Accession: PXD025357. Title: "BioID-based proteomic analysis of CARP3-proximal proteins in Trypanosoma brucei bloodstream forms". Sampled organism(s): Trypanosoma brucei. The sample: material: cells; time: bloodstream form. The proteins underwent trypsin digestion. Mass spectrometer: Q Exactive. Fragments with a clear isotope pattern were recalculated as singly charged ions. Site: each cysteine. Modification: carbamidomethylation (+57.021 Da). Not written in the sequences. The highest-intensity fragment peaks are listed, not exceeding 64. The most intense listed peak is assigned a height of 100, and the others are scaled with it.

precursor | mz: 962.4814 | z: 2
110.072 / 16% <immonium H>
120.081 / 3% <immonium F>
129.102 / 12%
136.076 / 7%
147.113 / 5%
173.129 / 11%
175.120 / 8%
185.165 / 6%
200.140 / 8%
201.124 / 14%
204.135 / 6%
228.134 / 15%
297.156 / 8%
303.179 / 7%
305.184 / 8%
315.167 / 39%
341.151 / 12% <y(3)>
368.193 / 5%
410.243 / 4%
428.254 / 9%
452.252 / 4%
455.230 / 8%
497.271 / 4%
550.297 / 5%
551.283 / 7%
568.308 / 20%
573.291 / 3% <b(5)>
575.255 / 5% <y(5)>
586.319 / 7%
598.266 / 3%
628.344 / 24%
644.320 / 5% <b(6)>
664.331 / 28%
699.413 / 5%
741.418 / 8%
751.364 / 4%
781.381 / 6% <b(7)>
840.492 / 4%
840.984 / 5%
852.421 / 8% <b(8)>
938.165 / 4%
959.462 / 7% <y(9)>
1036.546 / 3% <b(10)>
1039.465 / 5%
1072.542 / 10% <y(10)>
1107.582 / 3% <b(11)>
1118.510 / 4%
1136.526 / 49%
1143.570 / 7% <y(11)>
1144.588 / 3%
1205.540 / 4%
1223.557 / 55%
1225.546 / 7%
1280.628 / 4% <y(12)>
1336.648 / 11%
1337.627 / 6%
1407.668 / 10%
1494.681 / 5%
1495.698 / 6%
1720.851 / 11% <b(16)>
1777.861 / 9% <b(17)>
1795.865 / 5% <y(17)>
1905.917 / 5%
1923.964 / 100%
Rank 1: KSEEVAHALAALESFHGQ 0.99
Modifications: none
Chemical formula: C84H130N24O28
Precursor error: -0.2 ppm
Explained intensity: 17%
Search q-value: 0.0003
Source protein: Glycerol-3-phosphate dehydrogenase (Tb11.02.5280, Q384S7)
Residues: 586-603
Species: Trypanosoma brucei
Measured neutral mass: 1922.948 Da